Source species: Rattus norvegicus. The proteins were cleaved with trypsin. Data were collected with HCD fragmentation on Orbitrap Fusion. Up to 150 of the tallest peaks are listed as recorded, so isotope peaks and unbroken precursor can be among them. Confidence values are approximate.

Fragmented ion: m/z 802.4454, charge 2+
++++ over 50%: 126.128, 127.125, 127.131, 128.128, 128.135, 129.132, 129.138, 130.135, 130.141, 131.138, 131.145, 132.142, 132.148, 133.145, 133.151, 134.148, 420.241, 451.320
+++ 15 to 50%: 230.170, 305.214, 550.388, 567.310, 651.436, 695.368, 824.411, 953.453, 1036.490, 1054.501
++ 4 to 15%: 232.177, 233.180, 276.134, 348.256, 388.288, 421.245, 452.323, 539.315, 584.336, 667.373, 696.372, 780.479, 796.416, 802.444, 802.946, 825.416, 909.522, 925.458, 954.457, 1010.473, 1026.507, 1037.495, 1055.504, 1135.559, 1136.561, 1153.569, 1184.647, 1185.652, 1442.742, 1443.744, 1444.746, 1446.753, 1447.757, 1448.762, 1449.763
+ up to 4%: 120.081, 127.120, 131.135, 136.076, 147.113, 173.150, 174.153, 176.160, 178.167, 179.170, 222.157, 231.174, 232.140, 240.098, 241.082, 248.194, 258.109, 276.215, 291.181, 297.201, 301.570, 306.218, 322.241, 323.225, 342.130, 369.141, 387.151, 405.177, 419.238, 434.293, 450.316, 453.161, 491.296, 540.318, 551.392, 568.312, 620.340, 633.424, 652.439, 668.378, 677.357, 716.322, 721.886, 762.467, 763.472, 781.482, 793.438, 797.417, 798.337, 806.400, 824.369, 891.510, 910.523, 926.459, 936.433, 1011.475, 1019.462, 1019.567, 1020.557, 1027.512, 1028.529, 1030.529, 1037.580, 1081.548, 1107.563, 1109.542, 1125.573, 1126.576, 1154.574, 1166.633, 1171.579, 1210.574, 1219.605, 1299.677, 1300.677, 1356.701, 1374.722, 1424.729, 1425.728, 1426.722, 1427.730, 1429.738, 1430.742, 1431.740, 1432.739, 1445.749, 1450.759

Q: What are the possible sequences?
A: [TMTpro]-DFQEETVK[TMTpro]
Assignment confidence: 0.99

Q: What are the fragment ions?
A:
ion	m/z
y1	451.320
y2	550.388
y3	651.436
y4	780.479
y5	909.522
y6	1037.580
y7	1184.647
b1	420.241
b2	567.310
b3	695.368
b4	824.411
b5	953.453
b6	1054.501
b7	1153.569
y1-17	434.293
y3-18	633.424
y4-18	762.467
y5-18	891.510
y6-18	1019.567
y6-17	1020.557
y7-18	1166.633
b3-18	677.357
b4-18	806.400
b5-17	936.433
b6-18	1036.490
b7-18	1135.559
a2	539.315
a3	667.373
a4	796.416
a5	925.458
a6	1026.507
a7	1125.573
p-18^2+	793.438
p^2+	802.444
internal QE-18	240.098
internal QE	258.109
internal FQ	276.134
internal QEE-18	369.141
internal QEE	387.151
internal FQE	405.177
imm F	120.081
cleaved tag	305.214
reporter ion	126.128
reporter ion	127.120
reporter ion	127.125
reporter ion	127.131
reporter ion	128.128
reporter ion	128.135
reporter ion	129.132
reporter ion	129.138
reporter ion	130.135
reporter ion	130.141
reporter ion	131.135
reporter ion	131.138
reporter ion	131.145
reporter ion	132.142
reporter ion	132.148
reporter ion	133.145
reporter ion	133.151
reporter ion	134.148
cleaved tag iso1	306.218
b1 iso1	421.245
y1 iso1	452.323
a2 iso1	540.318
y2 iso1	551.392
b2 iso1	568.312
y3 iso1	652.439
a3 iso1	668.378
b3 iso1	696.372
y4-18 iso1	763.472
y4 iso1	781.482
a4 iso1	797.417
p^2+ iso1	802.946
b4 iso1	825.416
y5 iso1	910.523
a5 iso1	926.459
b5 iso1	954.457
a6 iso1	1027.512
b6-18 iso1	1037.495
b6 iso1	1055.504
a7 iso1	1126.576
b7-18 iso1	1136.561
b7 iso1	1154.574
y7 iso1	1185.652

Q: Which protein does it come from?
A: La ribonucleoprotein 1, translational regulator (Larp1, A0A8I6GJC3), residues 1082 to 1089 (shared; other genes: 1).

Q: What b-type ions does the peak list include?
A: b1, b2, b3, b4, b5, b6 and b7.

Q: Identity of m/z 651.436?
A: The m/z 651.436 peak is y3, meaning the last 3 residues (TVK), charge 1+.